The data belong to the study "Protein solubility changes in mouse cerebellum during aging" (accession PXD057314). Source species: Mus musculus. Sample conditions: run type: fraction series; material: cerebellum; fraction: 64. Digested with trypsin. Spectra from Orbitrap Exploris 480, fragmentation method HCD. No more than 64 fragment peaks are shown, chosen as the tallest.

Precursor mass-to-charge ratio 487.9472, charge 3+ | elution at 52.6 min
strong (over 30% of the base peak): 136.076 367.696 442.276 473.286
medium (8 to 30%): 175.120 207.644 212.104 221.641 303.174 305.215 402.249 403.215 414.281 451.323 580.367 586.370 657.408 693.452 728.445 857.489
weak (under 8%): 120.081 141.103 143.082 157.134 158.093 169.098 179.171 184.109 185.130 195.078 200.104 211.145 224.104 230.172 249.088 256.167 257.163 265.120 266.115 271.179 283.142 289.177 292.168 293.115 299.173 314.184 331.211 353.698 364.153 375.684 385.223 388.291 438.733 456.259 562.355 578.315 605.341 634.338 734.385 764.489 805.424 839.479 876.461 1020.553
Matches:
1) (tmtpro)-HYEAALAAGVR - very strong, 99%
Formula: C59[13C]7H105N17[15N]2O18 | Monoisotopic mass: 1460.8061 Da | Intensity explained: 77% | Bonds covered: 9 of 10 | Protein's organism: Mus musculus | Neutral mass: 1460.820 Da
Labelled peaks: {"175.120": "y1", "331.211": "y3", "402.249": "y4", "473.286": "y5", "586.370": "y6", "657.408": "y7", "728.445": "y8", "857.489": "y9", "1020.553": "y10", "442.276": "b1", "221.641": "b1++", "605.341": "b2", "303.174": "b2++", "734.385": "b3", "367.696": "b3++", "805.424": "b4", "403.215": "b4++", "876.461": "b5", "438.733": "b5++", "158.093": "y1-NH3", "257.163": "y2-NH3", "314.184": "y3-NH3", "385.223": "y4-NH3", "456.259": "y5-NH3", "839.479": "y9-H2O", "414.281": "a1", "143.082": "int AA", "157.134": "int AL-CO", "185.130": "int AL", "200.104": "int AAG", "256.167": "int AAL", "265.120": "int YE-CO", "293.115": "int YE", "299.173": "int AAGV", "364.153": "int YEA", "136.076": "immonium Y", "305.215": "cleaved tag"}